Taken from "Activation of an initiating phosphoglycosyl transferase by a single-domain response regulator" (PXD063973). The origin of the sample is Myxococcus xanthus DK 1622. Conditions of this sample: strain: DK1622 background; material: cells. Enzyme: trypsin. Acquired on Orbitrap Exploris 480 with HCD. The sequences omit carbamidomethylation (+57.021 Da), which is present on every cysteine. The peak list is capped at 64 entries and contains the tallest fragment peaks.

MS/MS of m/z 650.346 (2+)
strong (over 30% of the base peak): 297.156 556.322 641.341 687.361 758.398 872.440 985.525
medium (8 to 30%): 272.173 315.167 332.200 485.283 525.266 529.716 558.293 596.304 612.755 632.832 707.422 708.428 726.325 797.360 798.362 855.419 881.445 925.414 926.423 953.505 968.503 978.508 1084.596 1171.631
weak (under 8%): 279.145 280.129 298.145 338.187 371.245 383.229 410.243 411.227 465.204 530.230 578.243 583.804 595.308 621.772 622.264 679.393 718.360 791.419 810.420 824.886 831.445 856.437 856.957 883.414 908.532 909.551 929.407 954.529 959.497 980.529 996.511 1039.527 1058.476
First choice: QSVLNAMANVRP
Assignment confidence: secure
Not ruled out: -
Formula: C54H94N18O17S | Monoisotopic mass: 1298.6765 Da | Matched intensity: 64% | Backbone bonds with an ion: 10 of 11 | Protein's organism: Myxococcus xanthus | Observed mass: 1298.677 Da | Specificity: one end was not made by the enzyme | Stretches of unproven order: R11-P12
Peak assignments:
272.173,y2
371.245,y3
485.283,y4
556.322,y5
687.361,y6
758.398,y7
872.440,y8
985.525,y9
1084.596,y10
1171.631,y11
315.167,b3
855.419,y8-NH3
968.503,y9-NH3
297.156,b3-H2O
298.145,b3-NH3
410.243,b4-H2O
411.227,b4-NH3
525.266,b5-NH3
596.304,b6-NH3
583.804,b11-H2O++
641.341,p-H2O++